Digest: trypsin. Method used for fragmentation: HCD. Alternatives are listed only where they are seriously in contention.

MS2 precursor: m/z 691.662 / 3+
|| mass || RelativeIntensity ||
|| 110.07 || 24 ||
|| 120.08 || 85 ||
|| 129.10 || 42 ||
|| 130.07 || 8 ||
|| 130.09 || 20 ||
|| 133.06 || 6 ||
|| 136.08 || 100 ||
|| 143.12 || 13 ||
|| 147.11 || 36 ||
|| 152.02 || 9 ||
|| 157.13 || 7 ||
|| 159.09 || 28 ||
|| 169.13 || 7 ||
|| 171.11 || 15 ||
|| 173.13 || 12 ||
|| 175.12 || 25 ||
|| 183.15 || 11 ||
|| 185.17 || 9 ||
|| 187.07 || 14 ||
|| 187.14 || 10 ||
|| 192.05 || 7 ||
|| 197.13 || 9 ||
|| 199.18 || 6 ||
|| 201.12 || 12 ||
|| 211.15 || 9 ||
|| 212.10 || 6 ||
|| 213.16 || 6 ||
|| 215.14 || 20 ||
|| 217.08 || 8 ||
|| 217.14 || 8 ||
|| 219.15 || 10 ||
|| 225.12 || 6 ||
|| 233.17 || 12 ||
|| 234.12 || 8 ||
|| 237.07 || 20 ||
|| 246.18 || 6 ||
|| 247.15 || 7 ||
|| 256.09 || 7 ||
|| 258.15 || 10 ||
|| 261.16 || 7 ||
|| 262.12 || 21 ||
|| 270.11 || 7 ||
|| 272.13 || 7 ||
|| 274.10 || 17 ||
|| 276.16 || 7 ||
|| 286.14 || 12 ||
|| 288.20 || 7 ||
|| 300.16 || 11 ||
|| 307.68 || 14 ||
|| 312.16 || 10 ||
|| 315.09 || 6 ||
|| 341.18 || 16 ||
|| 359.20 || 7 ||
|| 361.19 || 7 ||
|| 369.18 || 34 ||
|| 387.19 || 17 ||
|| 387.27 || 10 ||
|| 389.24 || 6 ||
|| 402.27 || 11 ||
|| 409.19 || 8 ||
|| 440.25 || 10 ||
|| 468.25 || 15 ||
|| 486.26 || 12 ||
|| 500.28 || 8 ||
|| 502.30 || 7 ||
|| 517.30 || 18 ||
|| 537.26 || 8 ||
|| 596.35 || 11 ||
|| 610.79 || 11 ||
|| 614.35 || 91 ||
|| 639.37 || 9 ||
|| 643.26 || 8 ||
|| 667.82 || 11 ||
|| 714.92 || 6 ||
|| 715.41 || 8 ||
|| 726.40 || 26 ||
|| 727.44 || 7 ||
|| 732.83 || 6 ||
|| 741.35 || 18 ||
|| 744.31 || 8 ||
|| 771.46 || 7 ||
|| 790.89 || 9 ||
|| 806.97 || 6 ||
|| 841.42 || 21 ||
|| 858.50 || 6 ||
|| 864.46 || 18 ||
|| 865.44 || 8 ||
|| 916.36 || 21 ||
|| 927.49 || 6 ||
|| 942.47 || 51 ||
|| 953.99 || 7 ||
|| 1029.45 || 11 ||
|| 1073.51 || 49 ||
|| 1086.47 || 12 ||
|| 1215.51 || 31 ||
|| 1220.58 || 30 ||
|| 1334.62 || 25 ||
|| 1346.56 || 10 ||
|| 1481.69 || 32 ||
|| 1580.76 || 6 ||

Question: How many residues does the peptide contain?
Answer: The peptide has 19 residues.

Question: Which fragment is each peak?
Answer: 614.35 y6+; 120.08 immonium F; 129.10 y1-H2O+; 147.11 y1+; 369.18 internal PN(deam)GV; 1215.51 b11+; 159.09 immonium W; 110.07 immonium H; 916.36 b8+; 130.09 y1-NH3+; 517.30 y5+; 387.19 internal TGDI; 274.10 internal TGD; 468.25 internal PN(deam)GVV; 307.68 y6++; 286.14 internal GDI; 1086.47 b10+; 173.13 y3++; 402.27 y4+; 1029.45 b9+; 300.16 internal IGE; 1346.56 b12+; 744.31 b6+; 500.28 y5-NH3+; 643.26 b5+; 256.09 internal TGD-H2O; 727.44 y7+; 270.11 internal PN(deam)G; 272.13 internal N(deam)GV; 246.18 y2+

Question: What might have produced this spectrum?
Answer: DGWFHTGDIGEMLPN(deam)GVVK [high, 99%]

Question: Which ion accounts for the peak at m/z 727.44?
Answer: What appears at m/z 727.44 is y7+, namely the last 7 residues (LPNGVVK), charge 1+.

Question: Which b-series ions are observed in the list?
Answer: b5, b6, b8, b9, b10, b11 and b12.